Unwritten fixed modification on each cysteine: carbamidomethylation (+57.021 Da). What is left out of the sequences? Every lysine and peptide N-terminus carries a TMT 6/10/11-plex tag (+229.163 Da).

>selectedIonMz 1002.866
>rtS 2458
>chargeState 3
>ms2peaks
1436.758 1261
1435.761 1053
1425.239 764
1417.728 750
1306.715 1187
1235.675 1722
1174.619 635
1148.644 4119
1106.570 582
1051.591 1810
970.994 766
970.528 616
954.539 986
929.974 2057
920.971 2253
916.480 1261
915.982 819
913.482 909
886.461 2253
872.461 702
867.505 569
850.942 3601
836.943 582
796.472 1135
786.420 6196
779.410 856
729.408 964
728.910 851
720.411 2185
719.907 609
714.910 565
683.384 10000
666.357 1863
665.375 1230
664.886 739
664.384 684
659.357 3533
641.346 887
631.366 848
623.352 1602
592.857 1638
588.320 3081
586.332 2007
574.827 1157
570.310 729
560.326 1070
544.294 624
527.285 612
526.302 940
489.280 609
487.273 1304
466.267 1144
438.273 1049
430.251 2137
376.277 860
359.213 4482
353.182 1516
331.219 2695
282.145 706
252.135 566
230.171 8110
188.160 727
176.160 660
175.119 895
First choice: EAGTAPAKE(me)EDEASPPSALPPGLGSR (confidence 80%) or EAGTAPAKEE(me)DEASPPSALPPGLGSR (confidence 10%)
Too few site-determining ions to place the modification firmly.
From protein: MyBP-C slow (Mybpc1, G0YZM8); Measured neutral mass: 3005.576 Da
Marked peaks (top candidate):
175.119 → y(1)
489.280 → y(5)
586.332 → y(6)
683.384 → y(7)
796.472 → y(8)
867.505 → y(9)
954.539 → y(10)
1051.591 → y(11)
526.302 → y(11)²⁺
1148.644 → y(12)
574.827 → y(12)²⁺
1235.675 → y(13)
1306.715 → y(14)
1435.761 → y(15)
1174.619 → y(21)²⁺
359.213 → b(1)
430.251 → b(2)
487.273 → b(3)
588.320 → b(4)
659.357 → b(5)
592.857 → b(8)²⁺
664.384 → b(9)²⁺
728.910 → b(10)²⁺
786.420 → b(11)²⁺
850.942 → b(12)²⁺
886.461 → b(13)²⁺
929.974 → b(14)²⁺
665.375 → y(7)-H2O
666.357 → y(7)-NH3
570.310 → b(4)-H2O
641.346 → b(5)-H2O
719.907 → b(10)-H2O²⁺
920.971 → b(14)-H2O²⁺
331.219 → a(1)
560.326 → a(4)
631.366 → a(5)
252.135 → int(PPG)
282.145 → int(SPP)
353.182 → int(ASPP)
466.267 → int(PPSAL)
913.482 → int(PAKE(me)ED)
230.171 → cleaved tag
664.886 → b(9)²⁺ isotope
729.408 → b(10)²⁺ isotope
1436.758 → y(15) isotope

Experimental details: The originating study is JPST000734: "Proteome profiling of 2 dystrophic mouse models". Sampled organism(s): Mus musculus. Conditions of this sample: strain: C57BL/6 background; material: tibialis anterior muscle; health: mixed: healthy and Duchenne muscular dystrophy models; multiplexed genotypes: wild type, mdx, mdx52 (3 mice each); fraction: IEF fraction 42. Enzyme used for proteolysis: trypsin. Note that the data were acquired on Q Exactive with HCD fragmentation.